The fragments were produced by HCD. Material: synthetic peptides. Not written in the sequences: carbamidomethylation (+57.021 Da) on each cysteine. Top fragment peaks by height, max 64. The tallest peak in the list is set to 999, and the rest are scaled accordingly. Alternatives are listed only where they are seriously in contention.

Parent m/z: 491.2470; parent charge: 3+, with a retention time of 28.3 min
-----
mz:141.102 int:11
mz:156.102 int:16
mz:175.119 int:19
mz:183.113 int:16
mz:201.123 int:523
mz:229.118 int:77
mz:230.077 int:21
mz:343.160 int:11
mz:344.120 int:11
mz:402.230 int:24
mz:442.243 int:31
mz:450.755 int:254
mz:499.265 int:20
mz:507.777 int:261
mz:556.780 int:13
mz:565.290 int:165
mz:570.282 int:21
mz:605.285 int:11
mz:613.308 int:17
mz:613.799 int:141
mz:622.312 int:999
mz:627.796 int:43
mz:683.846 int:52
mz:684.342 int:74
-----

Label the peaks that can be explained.
175.119 -> y1; 402.230 -> y6^2; 450.755 -> y7^2; 507.777 -> y8^2; 565.290 -> y9^2; 622.312 -> y10^2; 229.118 -> b2; 343.160 -> b3; 442.243 -> y7-NH3^2; 499.265 -> y8-NH3^2; 556.780 -> y9-NH3^2; 613.308 -> y10-H2O^2; 613.799 -> y10-NH3^2; 201.123 -> a2; 230.077 -> internal-ND; 344.120 -> internal-NDN

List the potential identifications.
  DINDNPPVFRER | 0.99

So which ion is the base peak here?
The signal at m/z 622.312 corresponds to y10^2, namely the last 10 residues (NDNPPVFRER), charge 2+.

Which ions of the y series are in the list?
y1, y6, y7, y8, y9 and y10.